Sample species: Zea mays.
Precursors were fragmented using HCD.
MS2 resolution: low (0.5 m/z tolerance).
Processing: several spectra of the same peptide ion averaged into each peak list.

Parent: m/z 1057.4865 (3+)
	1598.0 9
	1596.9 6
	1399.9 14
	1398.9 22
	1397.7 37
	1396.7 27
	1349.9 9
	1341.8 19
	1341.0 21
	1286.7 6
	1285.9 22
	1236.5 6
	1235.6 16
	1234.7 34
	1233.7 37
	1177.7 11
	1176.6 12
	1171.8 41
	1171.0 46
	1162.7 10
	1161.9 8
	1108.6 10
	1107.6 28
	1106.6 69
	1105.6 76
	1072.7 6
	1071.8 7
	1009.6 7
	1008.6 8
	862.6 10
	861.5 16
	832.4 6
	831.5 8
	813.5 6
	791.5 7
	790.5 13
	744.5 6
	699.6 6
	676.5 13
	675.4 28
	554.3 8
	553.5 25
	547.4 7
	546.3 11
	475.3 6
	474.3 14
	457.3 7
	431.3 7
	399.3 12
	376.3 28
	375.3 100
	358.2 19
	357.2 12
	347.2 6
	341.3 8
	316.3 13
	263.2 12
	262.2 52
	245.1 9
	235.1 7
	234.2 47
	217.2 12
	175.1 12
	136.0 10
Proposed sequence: NFLVQGGDPTGSGTGGESIYGAPFADEFHSR (confident)
Mods: none | Bond coverage: 16 of 30 | Residues the ladder does not order: N1-L3, Q5-D8, P9-T10, G11-E17, S18-I19, H29-S30
Annotated peaks: 375.3 b(3), 1105.6 y(9), 262.2 b(2) or y(2), 234.2 a(2), 1171.0 y(23)++, 1233.7 y(11), 1234.7 y(11) isotope, 376.3 b(3) isotope, 675.4 y(5), 1396.7 y(12), 553.5 y(9)++, 358.2 b(3)-NH3, 861.5 y(7), 474.3 b(4), 676.5 y(5) isotope, 790.5 y(6), 175.1 y(1), 357.2 b(3)-H2O, 399.3 y(3), 1176.6 y(10), 546.3 y(4), 862.6 y(7) isotope, 245.1 b(2)-NH3 or y(2)-NH3, 831.5 b(8), 1008.6 y(8), 457.3 b(4)-NH3, 431.3 y(7)++, 791.5 y(6) isotope, 1071.8 y(21)++, 813.5 b(8)-H2O, 1596.9 y(14), 347.2 a(3)